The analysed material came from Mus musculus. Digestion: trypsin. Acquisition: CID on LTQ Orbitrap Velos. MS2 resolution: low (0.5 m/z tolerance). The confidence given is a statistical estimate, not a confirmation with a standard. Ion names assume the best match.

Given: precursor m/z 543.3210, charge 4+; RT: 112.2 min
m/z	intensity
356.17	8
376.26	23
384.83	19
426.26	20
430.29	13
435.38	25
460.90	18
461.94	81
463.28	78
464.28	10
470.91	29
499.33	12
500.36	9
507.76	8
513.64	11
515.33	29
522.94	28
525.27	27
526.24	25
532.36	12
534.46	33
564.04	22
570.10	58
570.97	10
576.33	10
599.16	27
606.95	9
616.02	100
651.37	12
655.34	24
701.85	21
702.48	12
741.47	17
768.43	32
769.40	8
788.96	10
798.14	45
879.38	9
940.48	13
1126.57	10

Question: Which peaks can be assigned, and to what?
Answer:
y1 +K[+229.1629] 376.26
y2 +S 463.28
y3 +I 576.33
y7 2+ 522.94
y8 2+ +W 616.02
y9 2+ +A 651.37
y10 2+ +T 701.85
b4 655.34
b5 +I 768.43
b5 2+ 384.83
b6 2+ +T 435.38
b7 +A 940.48
b7 2+ 470.91
b8 +W 1126.57
b8 2+ 564.04
b11 2+ +PEE 741.47
b12 2+ +L 798.14
y8-H2O 2+ 606.95
b3-NH3 525.27
b7-H2O 2+ 461.94
b12-H2O 2+ 788.96
y2 M+1 464.28
b5 M+1 769.40

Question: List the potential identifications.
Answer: [+229.1629]-QSPLITAWPEELISK[+229.1629] (secure, 99%)

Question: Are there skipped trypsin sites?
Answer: No missed cleavages.

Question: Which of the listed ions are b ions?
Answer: b4, b5, b6, b7, b8, b11 and b12.